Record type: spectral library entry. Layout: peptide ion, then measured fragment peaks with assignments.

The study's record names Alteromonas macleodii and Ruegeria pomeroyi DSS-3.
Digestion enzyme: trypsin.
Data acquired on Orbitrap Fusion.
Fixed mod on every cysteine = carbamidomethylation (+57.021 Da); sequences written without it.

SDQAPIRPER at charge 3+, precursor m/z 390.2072
{154.097, 37}
{155.081, 108}
{157.061, 602}
{157.109, 21} = y(1)-H2O
{158.092, 41} = y(1)-NH3
{159.076, 43}
{167.034, 60}
{169.061, 23}
{169.097, 41} = internal AP
{169.133, 55}
{171.113, 39}
{172.108, 100} = internal QA-CO
{173.128, 56}
{175.072, 280} = a(2)
{175.119, 638} = y(1)
{181.097, 26}
{182.092, 27}
{183.149, 124}
{186.087, 102}
{186.123, 32}
{197.128, 24}
{200.104, 29} = internal QA
{202.082, 25}
{203.066, 241} = b(2)
{209.104, 25}
{240.578, 193}
{244.093, 143} = internal DQ
{246.157, 31}
{252.099, 32}
{255.145, 40}
{256.488, 33}
{279.160, 60} = y(4) 2+
{284.155, 90}
{289.162, 31}
{300.060, 119}
{316.850, 28}
{317.183, 38}
{323.181, 41}
{329.839, 40}
{331.124, 27} = b(3)
{335.704, 52} = y(5) 2+
{339.131, 28}
{343.210, 172}
{344.850, 34}
{350.219, 32}
{355.692, 128}
{363.717, 34}
{375.717, 320} = y(6)-NH3 2+
{384.184, 44} = y(3)-NH3
{384.230, 807} = y(6) 2+
{395.717, 190}
{397.711, 112}
{399.209, 30}
{401.215, 280} = y(3)
{407.725, 37}
{419.748, 866} = y(7) 2+
{440.261, 335}
{464.743, 123}
{474.771, 166} = y(8)-H2O 2+
{475.265, 577} = y(8)-NH3 2+
{483.778, 985} = y(8) 2+
{500.262, 746}
{523.775, 41}
{532.292, 33} = y(9)-H2O 2+
{532.785, 32}
{535.780, 999}
{540.283, 117} = y(4)-NH3
{541.292, 304} = y(9) 2+
{611.353, 54}
{614.329, 61}
{653.372, 101} = y(5)-NH3
{707.415, 41}
{710.377, 128}
{750.427, 178} = y(6)-NH3
{767.462, 41}
{797.410, 55}
Posterior probability: 0.99

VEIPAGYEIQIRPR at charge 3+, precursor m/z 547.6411
{157.133, 48}
{159.076, 21}
{169.097, 79} = internal PA
{169.133, 21}
{175.119, 81} = y(1)
{176.106, 18}
{183.113, 50}
{185.129, 33}
{185.164, 19}
{186.087, 19}
{187.071, 36}
{193.096, 21}
{197.128, 25}
{199.180, 81}
{200.139, 22}
{201.123, 388} = a(2)
{211.144, 16} = internal IP
{215.138, 27}
{217.133, 22}
{221.128, 42}
{226.118, 66} = internal PAG
{227.175, 24}
{229.118, 674} = b(2)
{231.111, 36}
{233.164, 43}
{245.129, 21}
{249.122, 25}
{257.123, 29}
{261.159, 23}
{268.165, 23}
{272.171, 79} = y(2)
{278.676, 20}
{289.186, 25}
{294.181, 21}
{322.187, 19}
{330.181, 19}
{339.201, 20} = internal IPAG
{342.203, 17} = b(3)
{343.162, 27}
{360.222, 42}
{361.186, 51}
{389.179, 27} = internal PAGY
{391.233, 109}
{391.752, 48} = y(6) 2+
{411.248, 19} = y(3)-NH3
{428.271, 17} = y(3)
{433.910, 158} = y(11) 3+
{492.293, 26}
{506.262, 23}
{518.224, 42} = internal PAGYE
{524.329, 26} = y(4)-NH3
{537.807, 31} = y(8) 2+
{556.346, 102}
{563.327, 17}
{566.316, 231} = y(9) 2+
{601.834, 258} = y(10) 2+
{606.828, 22}
{607.321, 41}
{630.358, 31}
{631.365, 50}
{632.357, 17}
{635.305, 18}
{636.307, 29}
{641.364, 26}
{641.850, 77} = y(11)-NH3 2+
{650.361, 999} = y(11) 2+
{652.390, 39} = y(5)-NH3
{665.357, 39}
{669.416, 29} = y(5)
{671.367, 24}
{691.391, 21}
{706.902, 135} = y(12) 2+
{720.405, 30}
{743.433, 23}
{744.443, 49}
{749.385, 19}
{763.400, 28}
{765.481, 35}
{766.475, 16}
{771.428, 37} = y(13) 2+
{782.499, 34} = y(6)
{786.396, 54}
{834.430, 38}
{843.515, 35}
{857.434, 52}
{863.431, 39}
{864.434, 49}
{867.419, 137}
{894.511, 34} = y(7)-NH3
{907.501, 20}
{911.544, 21} = y(7)
{978.453, 42}
{979.455, 49}
{980.493, 50}
{1028.551, 17}
{1114.598, 47} = y(9)-NH3
{1131.618, 26} = y(9)
{1143.610, 26}
{1185.640, 27} = y(10)-NH3
{1202.662, 20} = y(10)
Posterior probability: 0.99

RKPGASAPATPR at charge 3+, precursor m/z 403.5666
{155.081, 22} = internal PG
{157.061, 63}
{157.097, 13}
{157.109, 19} = y(1)-H2O
{158.093, 14} = y(1)-NH3
{159.076, 25} = internal AS
{169.098, 87} = internal AP
{171.138, 24}
{175.120, 88} = y(1)
{199.108, 12} = internal TP
{202.083, 90}
{209.140, 50}
{212.141, 23}
{226.120, 25} = internal PGA
{233.152, 18}
{237.135, 24}
{240.658, 18}
{241.111, 12}
{241.665, 149}
{249.147, 18}
{252.080, 15}
{254.650, 13}
{254.673, 64}
{255.146, 115} = y(2)-NH3
{255.662, 27} = b(5) 2+
{262.154, 56} = y(5)-H2O 2+
{267.661, 18}
{268.179, 16} = b(2)-NH3
{268.669, 60}
{269.108, 91}
{270.147, 24} = internal PAT
{271.159, 522} = y(5) 2+
{272.174, 97} = y(2)
{276.175, 50}
{276.671, 21}
{277.183, 53}
{281.165, 16}
{285.178, 97}
{285.200, 25} = b(2)
{285.207, 28}
{290.171, 88} = b(6)-H2O 2+
{295.141, 21}
{299.178, 81} = b(6) 2+
{303.180, 22}
{311.693, 117}
{312.190, 27}
{314.152, 13}
{316.685, 61}
{320.700, 235}
{321.101, 13}
{322.180, 17}
{325.691, 90} = b(7)-H2O 2+
{329.196, 42}
{334.698, 82} = b(7) 2+
{349.096, 14}
{356.196, 14} = y(3)-NH3
{364.174, 28}
{366.126, 19}
{371.715, 16}
{373.220, 164} = y(3)
{376.197, 42}
{383.151, 17}
{384.187, 15} = internal PGASA
{398.863, 27}
{400.235, 15}
{425.162, 24}
{426.246, 91} = y(4)-H2O
{431.242, 16}
{439.278, 28} = b(4)
{440.244, 168}
{444.258, 345} = y(4)
{456.304, 46}
{482.323, 63} = a(5)
{497.282, 66}
{505.766, 53}
{510.315, 71} = b(5)
{515.259, 54}
{523.299, 20} = y(5)-H2O
{524.288, 18} = y(5)-NH3
{541.311, 999} = y(5)
{562.311, 18}
{562.783, 20}
{568.266, 41}
{569.356, 20} = a(6)
{579.340, 142} = b(6)-H2O
{581.352, 25}
{597.353, 55} = b(6)
{612.348, 75} = y(6)
{614.332, 28}
{623.358, 18}
{625.347, 18}
{635.296, 43}
{640.392, 268} = a(7)
{643.353, 238}
{643.452, 21}
{668.385, 160} = b(7)
{699.376, 57} = y(7)
{742.422, 186}
{752.413, 19} = y(8)-H2O
{879.480, 22}
Posterior probability: 0.99